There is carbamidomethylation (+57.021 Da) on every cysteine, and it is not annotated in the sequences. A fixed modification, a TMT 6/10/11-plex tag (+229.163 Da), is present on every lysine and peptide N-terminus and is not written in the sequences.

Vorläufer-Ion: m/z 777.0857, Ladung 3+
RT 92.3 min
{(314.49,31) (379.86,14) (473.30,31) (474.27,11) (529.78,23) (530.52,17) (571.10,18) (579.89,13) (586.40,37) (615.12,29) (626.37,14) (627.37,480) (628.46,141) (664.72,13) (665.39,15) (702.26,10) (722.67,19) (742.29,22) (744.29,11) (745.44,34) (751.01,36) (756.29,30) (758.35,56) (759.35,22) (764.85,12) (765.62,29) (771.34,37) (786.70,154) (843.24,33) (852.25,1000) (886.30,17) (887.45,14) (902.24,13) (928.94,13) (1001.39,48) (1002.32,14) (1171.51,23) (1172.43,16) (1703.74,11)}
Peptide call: ALEACGAVGLGSQQMPGPK - 90%
Mods: only the fixed ones
Precursor mass error: +0.7 ppm
Intensity explained: 84%
Organism: Mus musculus
Measured neutral mass: 2328.235 Da
Order not fixed by the main ion series: A1-V8, S12-Q14, P16-G17, P18-K19
Interpreted peaks: y(4)^2+ = 314.49, y(2) = 473.30, y(2) isotope = 474.27, b(9)^2+ = 529.78, b(11)^2+ = 615.12, y(4) = 627.37, y(4) isotope = 628.46, b(5)-H2O = 756.29, y(5) = 758.35, y(5) isotope = 759.35, p-H2O^3+ = 771.34, b(14)^2+ = 786.70, b(15)^2+ = 852.25, b(8) = 1001.39, b(8) isotope = 1002.32, b(10) = 1171.51, b(10) isotope = 1172.43

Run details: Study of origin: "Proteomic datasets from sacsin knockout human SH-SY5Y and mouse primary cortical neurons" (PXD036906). The material is from Mus musculus. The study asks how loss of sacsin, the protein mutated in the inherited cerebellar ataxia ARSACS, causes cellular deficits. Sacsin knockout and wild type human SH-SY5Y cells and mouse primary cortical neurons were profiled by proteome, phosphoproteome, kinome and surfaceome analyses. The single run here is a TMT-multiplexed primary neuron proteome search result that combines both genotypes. Digestion: trypsin. Peptide fragmentation: CID. MS2 resolution: low (0.5 m/z tolerance).